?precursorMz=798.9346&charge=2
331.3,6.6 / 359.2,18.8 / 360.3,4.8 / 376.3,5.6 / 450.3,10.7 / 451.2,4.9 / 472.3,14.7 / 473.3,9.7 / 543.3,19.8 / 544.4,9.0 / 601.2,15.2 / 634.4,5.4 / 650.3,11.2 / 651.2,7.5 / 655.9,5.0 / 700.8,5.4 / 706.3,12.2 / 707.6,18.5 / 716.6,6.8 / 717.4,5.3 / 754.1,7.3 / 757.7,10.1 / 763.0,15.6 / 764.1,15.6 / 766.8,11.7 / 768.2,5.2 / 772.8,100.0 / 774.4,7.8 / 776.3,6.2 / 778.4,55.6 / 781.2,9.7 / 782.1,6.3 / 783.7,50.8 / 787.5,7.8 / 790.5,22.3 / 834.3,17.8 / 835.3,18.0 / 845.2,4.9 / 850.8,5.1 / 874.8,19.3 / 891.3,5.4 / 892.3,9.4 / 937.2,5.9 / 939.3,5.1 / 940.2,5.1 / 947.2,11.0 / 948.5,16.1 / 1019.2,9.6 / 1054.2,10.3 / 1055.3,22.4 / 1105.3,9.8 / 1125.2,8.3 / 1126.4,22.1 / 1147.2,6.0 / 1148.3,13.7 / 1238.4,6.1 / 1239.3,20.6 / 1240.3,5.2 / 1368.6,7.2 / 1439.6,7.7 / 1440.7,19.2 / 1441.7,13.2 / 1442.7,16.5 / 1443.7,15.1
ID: (+229.16)-ELAYQIAEQFR, near certain
Mods: a TMT 6/10/11-plex tag on the N-terminus
Elemental formula: C70[13C]4H114N17[15N]O21
Calculated mass: 1595.8510 Da
Precursor error: +2.3 ppm
Cleavages seen: 7 of 10
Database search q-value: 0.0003
From protein: Probable ATP-dependent RNA helicase DDX49 (DDX49, Q9Y6V7)
Location: 81-91
Species: Homo sapiens
Neutral mass: 1595.855 Da
Stretches of unproven order: A7-E8, Q9-R11
Marked peaks: 543.3 is b3; 359.2 is b1; 834.3 is b5; 472.3 is b2; 706.3 is b4; 650.3 is y5; 947.2 is b6; 450.3 is y3; 544.4 is b3 isotope; 331.3 is a1; 1238.4 is y10; 891.3 is y7; 360.3 is b1 isotope

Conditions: Organism(s): Homo sapiens. Cleaved with trypsin. The instrument in this experiment was Orbitrap Fusion; ions were fragmented by CID. Fragment tolerance: 0.5 m/z.